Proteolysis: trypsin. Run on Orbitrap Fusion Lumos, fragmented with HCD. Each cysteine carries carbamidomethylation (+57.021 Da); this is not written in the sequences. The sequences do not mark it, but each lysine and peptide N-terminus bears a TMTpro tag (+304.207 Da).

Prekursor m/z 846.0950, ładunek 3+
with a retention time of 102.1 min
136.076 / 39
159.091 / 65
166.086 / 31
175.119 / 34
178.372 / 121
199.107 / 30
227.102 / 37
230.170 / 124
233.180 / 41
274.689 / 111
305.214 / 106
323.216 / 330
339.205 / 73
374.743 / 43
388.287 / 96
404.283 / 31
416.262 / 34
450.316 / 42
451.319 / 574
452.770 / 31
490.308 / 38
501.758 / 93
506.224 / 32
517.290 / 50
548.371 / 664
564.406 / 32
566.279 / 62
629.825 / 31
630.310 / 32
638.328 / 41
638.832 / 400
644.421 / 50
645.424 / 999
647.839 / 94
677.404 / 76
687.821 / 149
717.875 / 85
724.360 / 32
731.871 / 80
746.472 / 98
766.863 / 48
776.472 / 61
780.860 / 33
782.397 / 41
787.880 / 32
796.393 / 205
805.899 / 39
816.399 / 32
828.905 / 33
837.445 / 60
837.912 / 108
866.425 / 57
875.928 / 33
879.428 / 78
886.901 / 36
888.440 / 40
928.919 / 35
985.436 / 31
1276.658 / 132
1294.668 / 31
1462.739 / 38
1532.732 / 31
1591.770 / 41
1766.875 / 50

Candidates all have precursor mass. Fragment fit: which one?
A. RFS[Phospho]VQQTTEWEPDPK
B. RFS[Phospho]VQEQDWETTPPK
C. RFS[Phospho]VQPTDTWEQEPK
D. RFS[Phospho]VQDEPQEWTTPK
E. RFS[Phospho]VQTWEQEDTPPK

Answer: B

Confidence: 99%
Marked peaks: 451.319 y1 +K, 548.371 y2 +P, 274.689 y2 2+, 645.424 y3 +P, 323.216 y3 2+, 746.472 y4 +T, 501.758 b5 2+, 566.279 b6 2+ +E, 630.310 b7 2+ +Q, 687.821 b8 2+ +D, 780.860 b9 2+ +W, 677.404 b3-H3PO4, 339.205 b3-H3PO4 2+, 776.472 b4-H3PO4, 452.770 b5-H3PO4 2+, 517.290 b6-H3PO4 2+, 1276.658 b8-H3PO4, 638.832 b8-H3PO4 2+, 1462.739 b9-H3PO4, 731.871 b9-H3PO4 2+, 1591.770 b10-H3PO4, 796.393 b10-H3PO4 2+, 886.901 b11-H2O 2+, 199.107 TP internal, 159.091 imm(W), 305.214 cleaved tag